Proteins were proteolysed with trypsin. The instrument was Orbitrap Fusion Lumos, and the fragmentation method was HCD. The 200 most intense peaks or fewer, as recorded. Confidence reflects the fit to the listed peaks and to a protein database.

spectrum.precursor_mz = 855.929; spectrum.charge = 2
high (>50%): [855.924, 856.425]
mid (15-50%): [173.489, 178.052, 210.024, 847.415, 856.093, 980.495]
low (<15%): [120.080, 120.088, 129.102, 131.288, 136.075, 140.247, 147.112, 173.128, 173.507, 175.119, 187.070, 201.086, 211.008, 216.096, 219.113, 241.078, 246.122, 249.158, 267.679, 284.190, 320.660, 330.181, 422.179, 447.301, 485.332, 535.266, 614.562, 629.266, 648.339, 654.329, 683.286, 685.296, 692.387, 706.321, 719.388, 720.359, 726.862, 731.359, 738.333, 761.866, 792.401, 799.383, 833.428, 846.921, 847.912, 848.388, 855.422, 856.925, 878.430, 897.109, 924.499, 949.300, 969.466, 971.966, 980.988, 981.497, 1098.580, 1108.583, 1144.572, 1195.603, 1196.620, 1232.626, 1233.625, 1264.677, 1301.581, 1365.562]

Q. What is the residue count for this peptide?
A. Its length is 15 residues.

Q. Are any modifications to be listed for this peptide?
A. The answer is yes: carbamidomethylation on C13.

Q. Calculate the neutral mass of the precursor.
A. Mass (neutral) 1709.843 Da, computed as (m/z − 1.00728) × 2.

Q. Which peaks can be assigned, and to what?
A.
y1+	175.119
y3+	422.179
y4+	535.266
y5+	648.339
y6+	719.388
y7+	833.428
y8+	980.495
y9+	1108.583
y10+	1195.603
y12++	720.359
y14++	799.383
b7+	731.359
b8+	878.430
y11-NH3++	654.329
y13-H2O++	761.866
prec-H2O++	846.921
prec-NH3++	847.415
prec++	855.924
imm. F	120.080
prec-NH3++ isotope	847.912
prec++ isotope	856.425
prec++ 2nd isotope	856.925
y8+ isotope	981.497

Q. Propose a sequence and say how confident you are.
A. LGTDESKFNAILC[Carbamidomethyl]SR 0.99

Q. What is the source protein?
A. Annexin A11 (Anxa11, P97384), residues 370 to 384.

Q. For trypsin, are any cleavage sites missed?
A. The enzyme failed to cut after K7, giving a count of 1.